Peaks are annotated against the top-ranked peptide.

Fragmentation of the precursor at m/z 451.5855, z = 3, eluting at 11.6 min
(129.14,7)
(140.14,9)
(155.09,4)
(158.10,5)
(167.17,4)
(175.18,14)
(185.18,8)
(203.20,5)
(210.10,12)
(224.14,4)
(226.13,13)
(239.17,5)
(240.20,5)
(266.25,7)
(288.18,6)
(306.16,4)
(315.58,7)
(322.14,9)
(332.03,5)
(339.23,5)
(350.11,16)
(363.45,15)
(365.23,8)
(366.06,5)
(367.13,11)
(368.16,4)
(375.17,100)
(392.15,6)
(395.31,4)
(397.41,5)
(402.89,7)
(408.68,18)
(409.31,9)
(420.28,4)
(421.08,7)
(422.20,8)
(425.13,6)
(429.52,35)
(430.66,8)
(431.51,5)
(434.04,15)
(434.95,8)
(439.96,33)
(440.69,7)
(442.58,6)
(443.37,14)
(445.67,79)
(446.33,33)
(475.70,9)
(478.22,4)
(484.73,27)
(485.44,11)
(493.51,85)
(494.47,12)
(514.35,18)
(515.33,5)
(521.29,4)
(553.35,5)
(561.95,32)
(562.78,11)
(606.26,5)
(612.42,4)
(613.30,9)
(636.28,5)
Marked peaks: {"175.18": "y1 +R", "288.18": "y2 +I", "365.23": "y6^2+", "429.52": "y7^2+ +Q", "493.51": "y8^2+ +Q", "561.95": "y9^2+ +H", "375.17": "y9^3+", "408.68": "y10^3+ +T", "514.35": "y4-17", "478.22": "b4-18", "203.20": "a2", "445.67": "precursor-18^3+", "515.33": "y4-17 M+1"}
Sequences that fit:
  ETHQQVVSRIR | 99%
Mods: none
Calculated mass: 1351.7320 Da
Precursor mass error: +1.9 ppm
Share of listed intensity explained: 47%
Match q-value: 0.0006
Order taken from the database: V6-R9

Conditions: The biological source of the sample is Sus scrofa domesticus. Conditions of this sample: strain: Duroc; material: seminal plasma extracellular vesicles; method: nano-LC C18, Orbitrap Fusion Lumos, positive mode, data-dependent acquisition. Proteins were subjected to digestion with trypsin. Fragmented using HCD. The fragment scans are low resolution (about ±0.5 m/z).